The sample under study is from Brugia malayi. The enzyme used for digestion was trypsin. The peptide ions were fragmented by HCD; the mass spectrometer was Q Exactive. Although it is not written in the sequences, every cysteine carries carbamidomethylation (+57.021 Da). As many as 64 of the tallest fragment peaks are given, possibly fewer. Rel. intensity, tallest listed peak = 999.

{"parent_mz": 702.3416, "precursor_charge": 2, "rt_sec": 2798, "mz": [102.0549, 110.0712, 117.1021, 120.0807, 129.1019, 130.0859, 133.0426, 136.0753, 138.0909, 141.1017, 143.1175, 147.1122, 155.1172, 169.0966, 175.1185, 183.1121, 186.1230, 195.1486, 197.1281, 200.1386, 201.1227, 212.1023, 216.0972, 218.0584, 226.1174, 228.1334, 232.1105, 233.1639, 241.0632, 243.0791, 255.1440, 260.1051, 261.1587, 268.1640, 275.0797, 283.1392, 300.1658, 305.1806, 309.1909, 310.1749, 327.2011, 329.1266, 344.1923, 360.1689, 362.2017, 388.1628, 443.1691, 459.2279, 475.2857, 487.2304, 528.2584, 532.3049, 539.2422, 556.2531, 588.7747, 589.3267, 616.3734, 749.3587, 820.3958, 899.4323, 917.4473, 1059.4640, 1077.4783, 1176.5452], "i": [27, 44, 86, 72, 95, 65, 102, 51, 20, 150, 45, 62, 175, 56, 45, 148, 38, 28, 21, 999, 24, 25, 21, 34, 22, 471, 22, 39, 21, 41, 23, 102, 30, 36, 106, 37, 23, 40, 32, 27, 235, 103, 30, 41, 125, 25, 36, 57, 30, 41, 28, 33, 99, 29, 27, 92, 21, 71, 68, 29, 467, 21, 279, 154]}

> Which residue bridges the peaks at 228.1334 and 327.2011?
Subtraction gives 99.0677, which matches the residue mass of valine (V) (99.0684).

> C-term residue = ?
K, lysine.

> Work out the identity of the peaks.
ion	m/z
y1 +K	147.11
y3 +GT	305.18
y4 +G	362.20
y5 +I	475.29
y6 +G	532.30
y7 +G	589.33
y8 +C	749.36
y9 +A	820.40
y10 +P	917.45
y10(2+)	459.23
y11 +C	1077.48
y11(2+)	539.24
y12 +V	1176.55
y12(2+)	588.77
b2 +NI	228.13
b3 +V	327.20
b4 +C	487.23
y1-18	129.10
y1-17	130.09
y4-18	344.19
y10-18	899.43
y11-18	1059.46
b3-18	309.19
b3-17	310.17
a2	200.14
int. PA-28	141.10
int. PA	169.10
int. GGT	216.10
int. CG	218.06
int. VC-28	232.11
int. VC	260.11
int. CGG	275.08
int. CPA	329.13
int. CGGI	388.16
int. PACGG	443.17
int. PACGGI	556.25
imm. C(cam)	133.04

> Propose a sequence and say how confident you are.
NIVCPACGGIGGTK (prob. 99%)

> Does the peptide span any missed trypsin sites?
None present.